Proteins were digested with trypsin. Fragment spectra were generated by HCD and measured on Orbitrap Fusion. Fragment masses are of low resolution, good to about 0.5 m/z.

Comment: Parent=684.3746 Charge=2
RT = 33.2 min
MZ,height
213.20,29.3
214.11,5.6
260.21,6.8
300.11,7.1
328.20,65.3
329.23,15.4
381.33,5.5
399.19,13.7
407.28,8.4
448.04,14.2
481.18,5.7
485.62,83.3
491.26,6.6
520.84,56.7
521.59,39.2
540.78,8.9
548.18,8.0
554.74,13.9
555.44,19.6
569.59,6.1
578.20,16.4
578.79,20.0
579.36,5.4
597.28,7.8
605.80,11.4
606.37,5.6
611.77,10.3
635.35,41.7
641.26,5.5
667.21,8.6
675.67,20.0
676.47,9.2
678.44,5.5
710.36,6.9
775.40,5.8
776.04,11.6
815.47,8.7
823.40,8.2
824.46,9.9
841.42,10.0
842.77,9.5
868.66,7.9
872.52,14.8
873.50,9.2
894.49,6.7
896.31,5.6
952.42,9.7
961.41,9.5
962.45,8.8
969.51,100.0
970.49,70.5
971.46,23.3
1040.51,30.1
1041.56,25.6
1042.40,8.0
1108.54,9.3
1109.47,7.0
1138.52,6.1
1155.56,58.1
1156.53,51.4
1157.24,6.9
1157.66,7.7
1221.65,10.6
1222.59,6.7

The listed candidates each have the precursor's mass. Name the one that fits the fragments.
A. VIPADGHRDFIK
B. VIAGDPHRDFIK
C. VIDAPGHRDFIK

Result: C, VIDAPGHRDFIK.

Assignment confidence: confident
Matched peaks: 213.20 b2, 260.21 y2, 300.11 a3, 328.20 b3, 381.33 b4-H2O, 399.19 b4, 407.28 y3, 485.62 y8++, 520.84 y9++, 554.74 b10++, 578.79 y10++, 675.67 parent-H2O++, 678.44 y5, 815.47 y6, 872.52 y7, 873.50 y7 13C, 952.42 y8-NH3, 961.41 b9, 969.51 y8, 970.49 y8 13C, 1040.51 y9, 1108.54 b10, 1109.47 b10 13C, 1138.52 y10-NH3, 1155.56 y10, 1156.53 y10 13C, 1221.65 b11, 1222.59 b11 13C